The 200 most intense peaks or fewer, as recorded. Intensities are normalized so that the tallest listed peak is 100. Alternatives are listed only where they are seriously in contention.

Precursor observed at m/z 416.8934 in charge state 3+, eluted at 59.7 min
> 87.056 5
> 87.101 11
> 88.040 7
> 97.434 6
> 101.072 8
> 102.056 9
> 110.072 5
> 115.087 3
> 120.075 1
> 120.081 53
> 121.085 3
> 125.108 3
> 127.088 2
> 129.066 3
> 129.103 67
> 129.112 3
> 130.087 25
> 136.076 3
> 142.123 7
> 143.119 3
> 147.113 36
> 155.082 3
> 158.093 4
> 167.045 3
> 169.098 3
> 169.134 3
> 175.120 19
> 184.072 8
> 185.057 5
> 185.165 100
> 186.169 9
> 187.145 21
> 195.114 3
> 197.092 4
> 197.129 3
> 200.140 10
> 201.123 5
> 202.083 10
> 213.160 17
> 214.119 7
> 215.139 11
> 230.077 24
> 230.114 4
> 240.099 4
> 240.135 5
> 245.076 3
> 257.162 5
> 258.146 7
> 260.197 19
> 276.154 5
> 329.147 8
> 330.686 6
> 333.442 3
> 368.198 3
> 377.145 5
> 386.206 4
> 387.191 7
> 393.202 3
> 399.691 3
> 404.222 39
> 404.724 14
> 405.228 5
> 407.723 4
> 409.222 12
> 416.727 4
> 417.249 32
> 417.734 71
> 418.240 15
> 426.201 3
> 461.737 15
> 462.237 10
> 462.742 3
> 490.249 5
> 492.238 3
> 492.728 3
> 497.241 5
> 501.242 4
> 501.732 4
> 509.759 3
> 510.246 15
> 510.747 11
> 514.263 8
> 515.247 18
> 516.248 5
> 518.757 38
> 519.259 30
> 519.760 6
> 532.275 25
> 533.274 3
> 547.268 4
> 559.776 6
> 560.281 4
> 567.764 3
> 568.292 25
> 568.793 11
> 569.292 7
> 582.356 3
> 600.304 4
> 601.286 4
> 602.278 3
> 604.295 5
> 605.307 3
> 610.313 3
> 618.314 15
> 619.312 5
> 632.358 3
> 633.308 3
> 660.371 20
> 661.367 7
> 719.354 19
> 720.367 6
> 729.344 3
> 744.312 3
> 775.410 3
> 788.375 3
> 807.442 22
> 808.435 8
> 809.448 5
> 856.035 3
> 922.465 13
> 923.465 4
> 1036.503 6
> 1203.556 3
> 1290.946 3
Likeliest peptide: LVNDFKQQEK
Confidence in the match: very strong, 99%
Could also be: nothing close
Modified residues: none; Theoretical neutral mass: 1247.6510 Da; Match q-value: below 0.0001; Protein match: RIKEN cDNA 1700013H16 gene (1700013H16Rik, Q9DAC5); Organism: Mus musculus; Residues the ladder does not order: none
Interpreted peaks: imm(N) = 87.056; imm(D) = 88.040; imm(Q) = 101.072; imm(E) = 102.056; imm(F) = 120.081; imm(F) 13C = 121.085; y1-H2O = 129.103; y1-NH3 = 130.087; y1 = 147.113; a2 = 185.165; a2 13C = 186.169; int. ND-CO = 202.083; b2 = 213.160; int. VN = 214.119; int. ND = 230.077; int. KQ = 257.162; y2-H2O = 258.146; y2 = 276.154; int. VND = 329.147; y5^2 = 330.686; int. NDF = 377.145; y3-H2O = 386.206; y3-NH3 = 387.191; y6^2 = 404.222; y6^2 13C = 404.724; y6^2 13C2 = 405.228; y7^2 = 461.737; y7^2 13C = 462.237; y7^2 13C2 = 462.742; y8-H2O^2 = 509.759; y8-NH3^2 = 510.246; y8-NH3^2 13C = 510.747; y4-H2O = 514.263; y4-NH3 = 515.247; y4-NH3 13C = 516.248; y8^2 = 518.757; int. DFKQ = 519.259; y4 = 532.275; y4 13C = 533.274; y9-NH3^2 = 559.776; y9-NH3^2 13C = 560.281; y9^2 = 568.292; y9^2 13C = 568.793; y9^2 13C2 = 569.292; y5 = 660.371; y6 = 807.442; y7 = 922.465; y7 13C = 923.465; y8 = 1036.503

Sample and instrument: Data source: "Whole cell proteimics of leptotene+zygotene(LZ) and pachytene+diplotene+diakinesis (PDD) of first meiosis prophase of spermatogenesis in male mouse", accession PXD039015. Taxonomy: Mus musculus. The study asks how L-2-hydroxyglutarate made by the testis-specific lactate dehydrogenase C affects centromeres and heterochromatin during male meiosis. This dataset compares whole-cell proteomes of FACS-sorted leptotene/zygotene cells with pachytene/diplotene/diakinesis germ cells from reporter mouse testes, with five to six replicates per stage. Protein cleavage by trypsin. Instrument = Q Exactive Plus; fragmentation = HCD.